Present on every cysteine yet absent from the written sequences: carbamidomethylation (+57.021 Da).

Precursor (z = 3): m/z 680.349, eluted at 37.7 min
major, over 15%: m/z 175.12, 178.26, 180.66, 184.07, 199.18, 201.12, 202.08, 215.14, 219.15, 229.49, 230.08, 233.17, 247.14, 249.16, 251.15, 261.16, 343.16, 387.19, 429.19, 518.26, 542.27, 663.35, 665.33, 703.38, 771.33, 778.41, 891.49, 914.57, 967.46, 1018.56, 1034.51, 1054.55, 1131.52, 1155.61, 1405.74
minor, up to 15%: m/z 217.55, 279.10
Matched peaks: 518.26 (y4), 665.33 (y5), 778.41 (y6), 891.49 (y7), 1054.55 (y8), 1155.61 (y9), 1405.74 (y11), 703.38 (y11 2+), 230.08 (b2), 343.16 (b3), 771.33 (b6), 387.19 (y3-NH3), 967.46 (b8-H2O), 1131.52 (b9-NH3), 202.08 (a2), 215.14 (internal-LT), 233.17 (internal-IF-CO), 251.15 (internal-HL), 261.16 (internal-IF), 542.27 (internal-IYQH)
Proposed sequence: NDIYQHLTYIIFNQEK
Conf.: very high, 99%
Alternatives: none found
Molecular formula: C94H139N23O28
Monoisotopic mass: 2038.0160 Da
Explained intensity: 64%
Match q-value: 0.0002
Neutral mass: 2038.025 Da

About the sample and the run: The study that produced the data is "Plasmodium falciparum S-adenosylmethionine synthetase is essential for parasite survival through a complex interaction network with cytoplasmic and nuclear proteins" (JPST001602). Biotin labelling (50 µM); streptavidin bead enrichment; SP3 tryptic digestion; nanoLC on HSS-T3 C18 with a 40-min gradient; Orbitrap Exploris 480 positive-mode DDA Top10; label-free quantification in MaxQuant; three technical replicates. The sample: organism: Plasmodium falciparum; strain: NF54; extract: streptavidin pull-down of biotinylated proteins; method: nanoLC-MS/MS Orbitrap Exploris 480 DDA positive mode. Digestion of the proteins employed trypsin. Fragmentation: HCD.